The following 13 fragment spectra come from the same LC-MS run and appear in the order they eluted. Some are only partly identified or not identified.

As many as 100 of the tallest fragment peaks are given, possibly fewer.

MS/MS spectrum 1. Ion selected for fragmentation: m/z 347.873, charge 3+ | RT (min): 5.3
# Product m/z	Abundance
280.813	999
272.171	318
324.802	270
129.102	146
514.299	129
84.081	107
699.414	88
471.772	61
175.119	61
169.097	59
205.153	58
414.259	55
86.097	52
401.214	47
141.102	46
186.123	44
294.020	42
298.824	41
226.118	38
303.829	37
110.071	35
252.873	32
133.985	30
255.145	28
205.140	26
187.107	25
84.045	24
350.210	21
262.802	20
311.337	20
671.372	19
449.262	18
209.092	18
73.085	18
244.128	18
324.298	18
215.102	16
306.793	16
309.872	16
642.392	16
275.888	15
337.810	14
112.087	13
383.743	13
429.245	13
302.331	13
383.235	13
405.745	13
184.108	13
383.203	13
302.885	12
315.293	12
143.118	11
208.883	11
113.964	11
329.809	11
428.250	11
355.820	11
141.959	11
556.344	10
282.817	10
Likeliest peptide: VDKK[Carbamidomethyl]IEPR
Assignment confidence: moderate, 70%
Could also be: none
Matched peaks: 175.119 y1+ | 272.171 y2+ | 401.214 y3+ | 514.299 y4+ | 699.414 y5+ | 350.210 y5++ | 414.259 y6++ | 471.772 y7++ | 215.102 b2+ | 255.145 y2-NH3+ | 383.203 y3-H2O+ | 405.745 y6-NH3++ | 187.107 a2+ | 428.250 internal K[Carbamidomethyl]IE | 429.245 internal DKK[Carbamidomethyl] | 556.344 internal KK[Carbamidomethyl]IE | 84.045 immonium E-H2O | 84.081 immonium K-NH3 | 86.097 immonium L/I | 112.087 immonium R-NH3

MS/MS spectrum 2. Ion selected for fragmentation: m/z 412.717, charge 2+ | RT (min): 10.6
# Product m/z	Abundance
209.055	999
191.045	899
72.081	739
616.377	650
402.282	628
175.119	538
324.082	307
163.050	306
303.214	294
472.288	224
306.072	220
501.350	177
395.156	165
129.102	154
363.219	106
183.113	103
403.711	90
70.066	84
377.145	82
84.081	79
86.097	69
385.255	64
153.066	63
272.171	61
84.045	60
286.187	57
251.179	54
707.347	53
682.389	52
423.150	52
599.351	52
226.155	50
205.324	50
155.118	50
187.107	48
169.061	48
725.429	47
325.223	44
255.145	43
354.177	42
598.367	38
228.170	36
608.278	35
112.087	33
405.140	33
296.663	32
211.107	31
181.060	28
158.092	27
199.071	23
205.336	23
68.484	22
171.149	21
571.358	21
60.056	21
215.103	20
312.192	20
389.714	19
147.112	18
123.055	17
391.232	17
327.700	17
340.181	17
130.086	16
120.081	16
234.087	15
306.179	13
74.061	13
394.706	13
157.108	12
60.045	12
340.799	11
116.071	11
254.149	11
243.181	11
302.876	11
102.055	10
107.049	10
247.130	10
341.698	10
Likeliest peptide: EGDVVKR plus a sodium ion in place of a proton (+21.982 Da), site not determined
Assignment confidence: strong, 90%
Could also be: none
Taxon: Mus musculus
Matched peaks: 175.119 y1+ | 303.214 y2+ | 402.282 y3+ | 501.350 y4+ | 251.179 y4++ | 616.377 y5+ | 209.055 b2+ | 324.082 b3+ | 423.150 b4+ | 157.108 y1-H2O+ | 158.092 y1-NH3+ | 286.187 y2-NH3+ | 385.255 y3-NH3+ | 598.367 y5-H2O+ | 599.351 y5-NH3+ | 191.045 b2-H2O+ | 306.072 b3-H2O+ | 405.140 b4-H2O+ | 181.060 a2+ | 395.156 a4+ | 403.711 prec-H2O++ | 187.107 internal DV-CO | 215.103 internal DV | 228.170 internal VK | 72.081 immonium V | 84.081 immonium K-NH3 | 112.087 immonium R-NH3

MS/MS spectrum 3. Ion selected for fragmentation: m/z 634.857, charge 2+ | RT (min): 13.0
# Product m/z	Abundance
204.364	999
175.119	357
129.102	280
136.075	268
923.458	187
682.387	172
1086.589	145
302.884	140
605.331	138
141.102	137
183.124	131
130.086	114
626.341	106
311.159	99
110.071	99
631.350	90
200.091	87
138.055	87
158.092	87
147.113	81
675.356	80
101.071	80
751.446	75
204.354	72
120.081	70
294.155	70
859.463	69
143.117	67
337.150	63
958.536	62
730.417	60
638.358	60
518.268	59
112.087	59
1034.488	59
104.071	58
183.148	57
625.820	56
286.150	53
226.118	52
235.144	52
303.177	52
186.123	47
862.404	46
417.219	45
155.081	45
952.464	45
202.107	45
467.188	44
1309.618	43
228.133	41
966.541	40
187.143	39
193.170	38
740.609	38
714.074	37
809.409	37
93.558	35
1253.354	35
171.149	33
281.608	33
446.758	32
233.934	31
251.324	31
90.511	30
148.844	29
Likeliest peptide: [Delta:H(2)C(2)]-RQVEVLTNQR
Assignment confidence: strong, 90%
Could also be: none
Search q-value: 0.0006
Taxon: Mus musculus
Matched peaks: 175.119 y1+ | 303.177 y2+ | 417.219 y3+ | 518.268 y4+ | 631.350 y5+ | 730.417 y6+ | 859.463 y7+ | 958.536 y8+ | 1086.589 y9+ | 183.124 b1+ | 638.358 b5+ | 751.446 b6+ | 966.541 b8+ | 158.092 y1-NH3+ | 286.150 y2-NH3+ | 294.155 b2-NH3+ | 626.341 prec-NH3++ | 101.071 immonium Q | 112.087 immonium R-NH3

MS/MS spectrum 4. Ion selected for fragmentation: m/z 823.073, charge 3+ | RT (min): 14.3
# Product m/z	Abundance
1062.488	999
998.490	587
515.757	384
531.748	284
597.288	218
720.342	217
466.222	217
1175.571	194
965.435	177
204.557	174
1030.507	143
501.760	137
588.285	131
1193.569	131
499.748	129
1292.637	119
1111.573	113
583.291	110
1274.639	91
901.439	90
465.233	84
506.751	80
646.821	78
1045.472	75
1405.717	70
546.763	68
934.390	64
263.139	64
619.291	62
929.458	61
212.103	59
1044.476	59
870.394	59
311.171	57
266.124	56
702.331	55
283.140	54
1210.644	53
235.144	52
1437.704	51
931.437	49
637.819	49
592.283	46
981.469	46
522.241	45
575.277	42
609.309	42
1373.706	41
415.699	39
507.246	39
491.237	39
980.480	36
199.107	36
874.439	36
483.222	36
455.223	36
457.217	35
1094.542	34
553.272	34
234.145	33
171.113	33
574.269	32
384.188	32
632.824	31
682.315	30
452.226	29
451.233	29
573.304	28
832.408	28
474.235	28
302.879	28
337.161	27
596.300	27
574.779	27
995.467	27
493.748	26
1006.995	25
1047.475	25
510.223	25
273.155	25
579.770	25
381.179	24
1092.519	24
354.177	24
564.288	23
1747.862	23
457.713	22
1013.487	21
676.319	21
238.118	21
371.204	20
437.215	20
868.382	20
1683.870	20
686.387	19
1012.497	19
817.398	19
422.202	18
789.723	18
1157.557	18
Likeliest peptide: no peptide assigned

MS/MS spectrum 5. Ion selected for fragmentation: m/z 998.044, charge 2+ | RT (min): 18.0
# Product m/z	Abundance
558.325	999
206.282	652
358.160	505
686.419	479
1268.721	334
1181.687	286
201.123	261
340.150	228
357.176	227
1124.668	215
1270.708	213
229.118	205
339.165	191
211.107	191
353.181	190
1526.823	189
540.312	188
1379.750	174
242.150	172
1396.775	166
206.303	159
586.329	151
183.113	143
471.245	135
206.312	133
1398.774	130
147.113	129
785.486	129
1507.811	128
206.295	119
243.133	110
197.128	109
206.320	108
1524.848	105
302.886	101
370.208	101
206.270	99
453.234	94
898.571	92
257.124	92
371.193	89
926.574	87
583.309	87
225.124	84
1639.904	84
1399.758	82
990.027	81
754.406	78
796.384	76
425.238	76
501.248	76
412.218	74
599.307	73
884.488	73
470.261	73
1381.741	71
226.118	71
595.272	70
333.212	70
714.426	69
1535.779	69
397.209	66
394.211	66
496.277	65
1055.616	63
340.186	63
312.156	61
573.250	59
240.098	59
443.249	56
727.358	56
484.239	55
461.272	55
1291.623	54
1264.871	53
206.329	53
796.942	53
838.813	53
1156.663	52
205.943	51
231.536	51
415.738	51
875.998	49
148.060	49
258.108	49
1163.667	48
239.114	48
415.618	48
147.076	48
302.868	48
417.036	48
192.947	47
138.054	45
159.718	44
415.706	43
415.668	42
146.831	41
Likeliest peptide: EVQ[Deamidated]LQQSGPELVKPGASVK
Assignment confidence: strong, 85%
Could also be: EVQLQ[Deamidated]QSGPELVKPGASVK (very weak, 5%)
Chemical formula: C87H147N23O30
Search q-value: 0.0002
Matched peaks, assuming the first: 147.113 y1+ | 333.212 y3+ | 461.272 y5+ | 558.325 y6+ | 686.419 y7+ | 785.486 y8+ | 898.571 y9+ | 1124.668 y11+ | 1181.687 y12+ | 1268.721 y13+ | 1396.775 y14+ | 1524.848 y15+ | 229.118 b2+ | 358.160 b3+ | 471.245 b4+ | 599.307 b5+ | 727.358 b6+ | 540.312 y6-H2O+ | 1163.667 y12-H2O+ | 1379.750 y14-NH3+ | 1507.811 y15-NH3+ | 754.406 y15-NH3++ | 211.107 b2-H2O+ | 340.150 b3-H2O+ | 453.234 b4-H2O+ | 796.384 b7-H2O+ | 201.123 a2+ | 443.249 a4+ | 226.118 internal PGA | 242.150 internal LQ | 243.133 internal Q[Deamidated]L | 257.124 internal QQ | 340.186 internal PEL | 370.208 internal LQQ | 371.193 internal Q[Deamidated]LQ | 397.209 internal GPEL | 412.218 internal PGASV | 470.261 internal VQ[Deamidated]LQ

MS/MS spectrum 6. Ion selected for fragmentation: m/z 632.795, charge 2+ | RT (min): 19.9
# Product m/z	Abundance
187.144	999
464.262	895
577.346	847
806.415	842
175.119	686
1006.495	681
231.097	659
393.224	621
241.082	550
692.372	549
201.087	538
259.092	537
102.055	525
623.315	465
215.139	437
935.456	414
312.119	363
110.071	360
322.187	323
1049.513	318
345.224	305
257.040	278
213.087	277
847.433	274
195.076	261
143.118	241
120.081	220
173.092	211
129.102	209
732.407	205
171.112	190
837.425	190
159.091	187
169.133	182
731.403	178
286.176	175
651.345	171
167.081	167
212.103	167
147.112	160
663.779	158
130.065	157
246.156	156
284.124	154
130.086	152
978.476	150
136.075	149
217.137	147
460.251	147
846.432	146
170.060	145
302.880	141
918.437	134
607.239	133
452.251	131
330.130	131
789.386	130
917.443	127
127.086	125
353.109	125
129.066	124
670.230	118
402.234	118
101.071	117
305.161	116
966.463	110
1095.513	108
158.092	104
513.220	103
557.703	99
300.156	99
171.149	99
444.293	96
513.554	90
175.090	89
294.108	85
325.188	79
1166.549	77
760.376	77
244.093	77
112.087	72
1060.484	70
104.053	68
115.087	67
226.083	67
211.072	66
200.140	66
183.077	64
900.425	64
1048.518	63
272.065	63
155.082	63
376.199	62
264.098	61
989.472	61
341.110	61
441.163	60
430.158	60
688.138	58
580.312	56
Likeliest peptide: EEAENN[Deamidated]LAAFR
Assignment confidence: very strong, 99%
Could also be: none
Chemical formula: C53H81N15O21
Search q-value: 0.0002
Taxon: Mus musculus
Matched peaks: 175.119 y1+ | 322.187 y2+ | 393.224 y3+ | 464.262 y4+ | 577.346 y5+ | 692.372 y6+ | 806.415 y7+ | 935.456 y8+ | 1006.495 y9+ | 259.092 b2+ | 330.130 b3+ | 158.092 y1-NH3+ | 305.161 y2-NH3+ | 376.199 y3-NH3+ | 789.386 y7-NH3+ | 917.443 y8-H2O+ | 918.437 y8-NH3+ | 989.472 y9-NH3+ | 241.082 b2-H2O+ | 312.119 b3-H2O+ | 441.163 b4-H2O+ | 670.230 b6-H2O+ | 102.055 a1+ | 231.097 a2+ | 173.092 internal EA-CO | 183.077 internal EA-H2O | 201.087 internal EA | 226.083 internal EN-H2O | 244.093 internal EN | 300.156 internal N[Deamidated]LA | 430.158 internal AENN[Deamidated] | 112.087 immonium R-NH3 | 120.081 immonium F

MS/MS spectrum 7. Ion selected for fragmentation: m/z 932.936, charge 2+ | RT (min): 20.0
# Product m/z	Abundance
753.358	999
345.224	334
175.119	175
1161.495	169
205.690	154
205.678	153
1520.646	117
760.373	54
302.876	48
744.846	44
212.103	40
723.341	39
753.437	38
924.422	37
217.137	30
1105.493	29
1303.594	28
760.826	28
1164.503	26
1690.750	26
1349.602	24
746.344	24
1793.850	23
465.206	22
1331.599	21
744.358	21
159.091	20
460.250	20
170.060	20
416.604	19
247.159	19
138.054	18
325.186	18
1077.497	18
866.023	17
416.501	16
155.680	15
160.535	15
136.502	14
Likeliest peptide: IMDPNIVGNEHYDVAR with a sodium ion in place of a proton (+21.982 Da) (unlocalised)
Assignment confidence: weak, 40%
Could also be: none
Matched peaks: 175.119 y1+ | 345.224 y3+ | 460.250 y4+ | 760.373 y6+ | 1105.493 b10+ | 1520.646 b13+ | 760.826 b13++ | 1690.750 b15+ | 217.137 a2+ | 1077.497 a10+ | 924.422 prec-NH3++ | 325.186 internal PNI

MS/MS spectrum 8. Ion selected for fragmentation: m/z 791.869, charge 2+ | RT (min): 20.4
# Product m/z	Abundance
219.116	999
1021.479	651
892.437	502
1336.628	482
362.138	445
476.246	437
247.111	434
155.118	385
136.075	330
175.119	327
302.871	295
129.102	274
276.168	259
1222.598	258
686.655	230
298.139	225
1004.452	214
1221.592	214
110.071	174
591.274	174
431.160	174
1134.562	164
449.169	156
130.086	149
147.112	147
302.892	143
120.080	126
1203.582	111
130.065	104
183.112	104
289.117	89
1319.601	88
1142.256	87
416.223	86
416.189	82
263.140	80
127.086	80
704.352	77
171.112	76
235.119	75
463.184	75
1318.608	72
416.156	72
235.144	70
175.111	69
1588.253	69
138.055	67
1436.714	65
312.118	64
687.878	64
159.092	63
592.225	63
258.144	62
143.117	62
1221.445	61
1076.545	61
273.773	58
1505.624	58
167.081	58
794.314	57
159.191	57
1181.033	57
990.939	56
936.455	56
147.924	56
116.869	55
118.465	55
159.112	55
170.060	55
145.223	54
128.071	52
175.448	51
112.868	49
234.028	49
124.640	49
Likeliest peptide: M[Oxidation]VDSLQ[Deamidated]TSLDAETR
Assignment confidence: very strong, 99%
Could also be: none
Chemical formula: C63H107N17O28S
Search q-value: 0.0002
Matched peaks: 175.119 y1+ | 276.168 y2+ | 476.246 y4+ | 591.274 y5+ | 704.352 y6+ | 892.437 y8+ | 1021.479 y9+ | 1134.562 y10+ | 1221.592 y11+ | 1336.628 y12+ | 247.111 b2+ | 362.138 b3+ | 449.169 b4+ | 1004.452 y9-NH3+ | 1203.582 y11-H2O+ | 1318.608 y12-H2O+ | 1319.601 y12-NH3+ | 183.112 b2-CH4SO+ | 298.139 b3-CH4SO+ | 431.160 b4-H2O+ | 219.116 a2+ | 1222.598 y11+ isotope

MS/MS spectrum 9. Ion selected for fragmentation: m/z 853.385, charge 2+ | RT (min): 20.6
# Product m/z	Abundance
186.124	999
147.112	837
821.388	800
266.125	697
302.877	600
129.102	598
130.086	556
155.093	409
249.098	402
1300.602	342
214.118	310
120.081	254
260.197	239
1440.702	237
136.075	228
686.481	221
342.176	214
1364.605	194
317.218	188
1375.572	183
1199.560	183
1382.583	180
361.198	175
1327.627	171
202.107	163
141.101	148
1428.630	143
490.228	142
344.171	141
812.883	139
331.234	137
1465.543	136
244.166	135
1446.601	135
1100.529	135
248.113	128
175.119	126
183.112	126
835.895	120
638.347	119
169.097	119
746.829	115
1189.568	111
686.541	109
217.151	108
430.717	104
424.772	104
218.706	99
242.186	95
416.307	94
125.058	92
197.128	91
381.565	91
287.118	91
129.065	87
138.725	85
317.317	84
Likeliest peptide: NVQAEEM[Oxidation]VEFSSGLK with a sodium ion in place of a proton (+21.982 Da) (unlocalised)
Assignment confidence: weak, 40%
Could also be: none
Matched peaks: 147.112 y1+ | 260.197 y2+ | 317.218 y3+ | 638.347 y6+ | 1364.605 y12+ | 746.829 y13++ | 214.118 b2+ | 342.176 b3+ | 1446.601 b13+ | 129.102 y1-H2O+ | 130.086 y1-NH3+ | 242.186 y2-H2O+ | 1300.602 y12-CH4SO+ | 1382.583 b13-CH4SO+ | 186.124 a2+ | 821.388 prec-CH4SO++ | 120.081 immonium F

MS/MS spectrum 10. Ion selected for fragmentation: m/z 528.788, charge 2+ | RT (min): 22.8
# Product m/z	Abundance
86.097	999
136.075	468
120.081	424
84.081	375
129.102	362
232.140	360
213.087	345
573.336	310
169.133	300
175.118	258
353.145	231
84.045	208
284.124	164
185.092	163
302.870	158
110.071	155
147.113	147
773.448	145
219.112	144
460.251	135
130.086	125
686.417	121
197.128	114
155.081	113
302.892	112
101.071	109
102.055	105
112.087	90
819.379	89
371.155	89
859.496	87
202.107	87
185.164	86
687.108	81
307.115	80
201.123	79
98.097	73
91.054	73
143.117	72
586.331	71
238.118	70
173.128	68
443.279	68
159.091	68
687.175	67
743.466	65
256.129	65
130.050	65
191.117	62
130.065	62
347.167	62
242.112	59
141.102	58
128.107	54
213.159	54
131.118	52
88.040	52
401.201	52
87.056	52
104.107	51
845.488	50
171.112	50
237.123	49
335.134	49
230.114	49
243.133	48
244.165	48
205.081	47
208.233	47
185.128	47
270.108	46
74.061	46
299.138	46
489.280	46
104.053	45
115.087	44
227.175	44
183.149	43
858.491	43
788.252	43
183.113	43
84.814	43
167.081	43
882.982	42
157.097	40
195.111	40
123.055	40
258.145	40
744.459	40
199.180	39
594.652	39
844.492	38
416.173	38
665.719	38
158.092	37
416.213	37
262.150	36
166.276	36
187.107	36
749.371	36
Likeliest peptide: [Delta:H(2)C(2)]-EGASILLDGR
Assignment confidence: strong, 85%
Could also be: none
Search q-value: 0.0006
Taxon: Mus musculus
Matched peaks: 175.118 y1+ | 232.140 y2+ | 347.167 y3+ | 460.251 y4+ | 573.336 y5+ | 686.417 y6+ | 773.448 y7+ | 844.492 y8+ | 213.087 b2+ | 284.124 b3+ | 371.155 b4+ | 158.092 y1-NH3+ | 353.145 b4-H2O+ | 185.092 a2+ | 256.129 a3+ | 84.045 immonium E-H2O | 86.097 immonium L/I | 88.040 immonium D | 102.055 immonium E | 112.087 immonium R-NH3

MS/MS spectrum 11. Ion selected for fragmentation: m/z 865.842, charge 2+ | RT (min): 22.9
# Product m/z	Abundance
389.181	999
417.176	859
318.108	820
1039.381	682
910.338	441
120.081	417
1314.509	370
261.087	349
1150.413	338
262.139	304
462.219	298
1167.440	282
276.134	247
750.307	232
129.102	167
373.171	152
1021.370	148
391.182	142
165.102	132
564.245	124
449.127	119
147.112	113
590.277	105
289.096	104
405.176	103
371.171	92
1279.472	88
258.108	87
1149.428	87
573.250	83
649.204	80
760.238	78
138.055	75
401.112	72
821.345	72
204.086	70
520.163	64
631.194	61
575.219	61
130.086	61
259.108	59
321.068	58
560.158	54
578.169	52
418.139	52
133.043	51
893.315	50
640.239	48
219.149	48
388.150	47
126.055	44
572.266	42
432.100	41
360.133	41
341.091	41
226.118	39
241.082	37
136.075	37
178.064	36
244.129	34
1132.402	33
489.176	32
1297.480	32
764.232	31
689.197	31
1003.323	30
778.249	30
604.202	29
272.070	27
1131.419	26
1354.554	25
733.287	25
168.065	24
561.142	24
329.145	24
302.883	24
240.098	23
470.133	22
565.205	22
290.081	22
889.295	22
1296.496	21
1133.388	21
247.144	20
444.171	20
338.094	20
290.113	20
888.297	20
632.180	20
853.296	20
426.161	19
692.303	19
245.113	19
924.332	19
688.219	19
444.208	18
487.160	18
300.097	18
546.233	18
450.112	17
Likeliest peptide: YN[Ammonia-loss]GVFQEC[Carbamidomethyl]C[Carbamidomethyl]QAEDK
Assignment confidence: moderate, 70%
Could also be: none
Matched peaks: 147.112 y1+ | 262.139 y2+ | 391.182 y3+ | 462.219 y4+ | 590.277 y5+ | 750.307 y6+ | 910.338 y7+ | 1039.381 y8+ | 1167.440 y9+ | 1314.509 y10+ | 261.087 b2+ | 318.108 b3+ | 417.176 b4+ | 564.245 b5+ | 692.303 b6+ | 821.345 b7+ | 129.102 y1-H2O+ | 130.086 y1-NH3+ | 244.129 y2-H2O+ | 245.113 y2-NH3+ | 373.171 y3-H2O+ | 444.208 y4-H2O+ | 572.266 y5-H2O+ | 573.250 y5-NH3+ | 733.287 y6-NH3+ | 893.315 y7-NH3+ | 1021.370 y8-H2O+ | 1149.428 y9-H2O+ | 1150.413 y9-NH3+ | 575.219 y9-H2O++ | 1296.496 y10-H2O+ | 1297.480 y10-NH3+ | 300.097 b3-H2O+ | 546.233 b5-H2O+ | 290.113 a3+ | 389.181 a4+ | 219.149 internal VF-CO | 240.098 internal QE-H2O | 247.144 internal VF | 258.108 internal QE | 272.070 internal EC[Carbamidomethyl]-H2O | 276.134 internal FQ | 289.096 internal C[Carbamidomethyl]Q | 290.081 internal EC[Carbamidomethyl] | 321.068 internal C[Carbamidomethyl]C[Carbamidomethyl] | 329.145 internal QAE | 360.133 internal C[Carbamidomethyl]QA | 405.176 internal FQE | 418.139 internal QEC[Carbamidomethyl] | 432.100 internal EC[Carbamidomethyl]C[Carbamidomethyl]-H2O | 444.171 internal QAED | 449.127 internal C[Carbamidomethyl]C[Carbamidomethyl]Q | 450.112 internal EC[Carbamidomethyl]C[Carbamidomethyl] | 489.176 internal C[Carbamidomethyl]QAE | 520.163 internal C[Carbamidomethyl]C[Carbamidomethyl]QA | 565.205 internal FQEC[Carbamidomethyl] | 578.169 internal QEC[Carbamidomethyl]C[Carbamidomethyl] | 120.081 immonium F | 133.043 immonium C(cam) | 136.075 immonium Y

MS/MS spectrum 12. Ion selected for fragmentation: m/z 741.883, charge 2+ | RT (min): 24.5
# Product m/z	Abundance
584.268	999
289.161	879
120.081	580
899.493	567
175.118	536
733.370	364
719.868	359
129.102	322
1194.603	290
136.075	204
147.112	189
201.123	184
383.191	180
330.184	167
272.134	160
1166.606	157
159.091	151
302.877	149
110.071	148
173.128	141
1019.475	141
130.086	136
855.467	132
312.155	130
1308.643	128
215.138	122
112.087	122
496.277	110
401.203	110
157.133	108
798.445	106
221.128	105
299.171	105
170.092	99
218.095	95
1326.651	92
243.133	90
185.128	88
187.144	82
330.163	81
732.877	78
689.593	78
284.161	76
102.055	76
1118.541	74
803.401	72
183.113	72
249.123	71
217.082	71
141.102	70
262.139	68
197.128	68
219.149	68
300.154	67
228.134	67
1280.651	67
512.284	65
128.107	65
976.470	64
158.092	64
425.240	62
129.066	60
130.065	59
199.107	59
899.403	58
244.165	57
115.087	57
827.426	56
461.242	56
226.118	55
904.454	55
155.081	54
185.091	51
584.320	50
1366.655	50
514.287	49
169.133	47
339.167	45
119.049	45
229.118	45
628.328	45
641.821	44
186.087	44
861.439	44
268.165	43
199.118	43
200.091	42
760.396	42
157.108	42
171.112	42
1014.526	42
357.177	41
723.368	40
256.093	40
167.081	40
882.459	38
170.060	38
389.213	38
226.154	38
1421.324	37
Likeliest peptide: VTFVDTPGIIENR plus a sodium ion in place of a proton (+21.982 Da), site not determined
Assignment confidence: very weak, 35%
Could also be: none
Matched peaks: 175.118 y1+ | 289.161 y2+ | 798.445 y7+ | 899.493 y8+ | 641.821 y11++ | 201.123 b2+ | 584.268 b5+ | 1194.603 b11+ | 1308.643 b12+ | 157.108 y1-H2O+ | 158.092 y1-NH3+ | 272.134 y2-NH3+ | 882.459 y8-NH3+ | 1019.475 y9-NH3+ | 1118.541 y10-NH3+ | 1366.655 y12-NH3+ | 183.113 b2-H2O+ | 330.184 b3-H2O+ | 173.128 a2+ | 1166.606 a11+ | 1280.651 a12+ | 732.877 prec-H2O++ | 733.370 prec-NH3++ | 155.081 internal PG | 171.112 internal GI | 199.107 internal TP | 215.138 internal IE-CO | 221.128 internal TF-CO | 243.133 internal IE | 249.123 internal TF | 268.165 internal PGI | 339.167 internal IEN-H2O | 357.177 internal IEN | 102.055 immonium E | 112.087 immonium R-NH3 | 120.081 immonium F

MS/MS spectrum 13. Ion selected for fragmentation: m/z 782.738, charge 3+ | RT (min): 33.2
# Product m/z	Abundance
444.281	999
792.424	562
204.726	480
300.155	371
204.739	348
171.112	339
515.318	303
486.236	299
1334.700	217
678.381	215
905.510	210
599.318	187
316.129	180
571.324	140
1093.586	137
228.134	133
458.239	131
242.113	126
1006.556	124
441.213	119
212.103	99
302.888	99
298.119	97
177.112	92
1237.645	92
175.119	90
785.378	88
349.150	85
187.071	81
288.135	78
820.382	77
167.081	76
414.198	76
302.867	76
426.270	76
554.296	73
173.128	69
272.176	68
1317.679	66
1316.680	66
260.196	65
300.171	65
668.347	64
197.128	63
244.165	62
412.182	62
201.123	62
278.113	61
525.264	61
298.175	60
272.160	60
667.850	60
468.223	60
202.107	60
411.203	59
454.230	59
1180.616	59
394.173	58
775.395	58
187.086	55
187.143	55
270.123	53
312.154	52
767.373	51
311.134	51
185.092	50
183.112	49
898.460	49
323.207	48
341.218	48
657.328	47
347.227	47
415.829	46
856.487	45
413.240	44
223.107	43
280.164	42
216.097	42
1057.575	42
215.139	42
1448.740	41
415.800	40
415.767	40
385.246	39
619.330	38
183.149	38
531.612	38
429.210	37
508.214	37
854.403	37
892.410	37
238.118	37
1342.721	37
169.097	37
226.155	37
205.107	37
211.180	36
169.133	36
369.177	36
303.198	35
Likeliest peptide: GLEWIGEINPGSSTINYAPSLK
Assignment confidence: moderate, 75%
Could also be: none
Matched peaks: 260.196 y2+ | 347.227 y3+ | 444.281 y4+ | 515.318 y5+ | 678.381 y6+ | 792.424 y7+ | 905.510 y8+ | 1006.556 y9+ | 1093.586 y10+ | 1180.616 y11+ | 1237.645 y12+ | 619.330 y12++ | 1334.700 y13+ | 667.850 y13++ | 1448.740 y14+ | 171.112 b2+ | 300.155 b3+ | 486.236 b4+ | 599.318 b5+ | 785.378 b7+ | 898.460 b8+ | 426.270 y4-H2O+ | 775.395 y7-NH3+ | 1316.680 y13-H2O+ | 1317.679 y13-NH3+ | 468.223 b4-H2O+ | 767.373 b7-H2O+ | 272.160 a3+ | 458.239 a4+ | 571.324 a5+ | 167.081 internal PS-H2O | 169.097 internal AP | 173.128 internal SL-CO | 183.112 internal SL-H2O | 185.092 internal PS | 187.071 internal GE | 187.143 internal TI-CO | 197.128 internal TI-H2O | 201.123 internal SL | 212.103 internal NP | 215.139 internal TI | 228.134 internal IN | 242.113 internal PGS | 272.176 internal WI-CO | 278.113 internal NY | 280.164 internal PSL-H2O | 288.135 internal EW-CO | 298.119 internal EW-H2O | 298.175 internal PSL | 300.171 internal WI | 316.129 internal EW | 349.150 internal NYA | 411.203 internal LEW-H2O | 413.240 internal IGEI | 414.198 internal GEIN | 429.210 internal LEW | 454.230 internal EINP | 668.347 y13++ isotope

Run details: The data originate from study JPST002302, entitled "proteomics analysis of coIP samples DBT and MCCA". In terms of species, the sample is from Mus musculus. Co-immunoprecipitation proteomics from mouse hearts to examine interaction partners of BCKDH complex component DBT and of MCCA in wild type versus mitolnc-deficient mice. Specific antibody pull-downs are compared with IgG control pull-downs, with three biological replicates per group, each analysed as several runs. Experimental condition: genotype: wild type; treatment: IgG control pull-down. The proteins had been digested by trypsin. Recorded with HCD fragmentation (instrument: Q Exactive).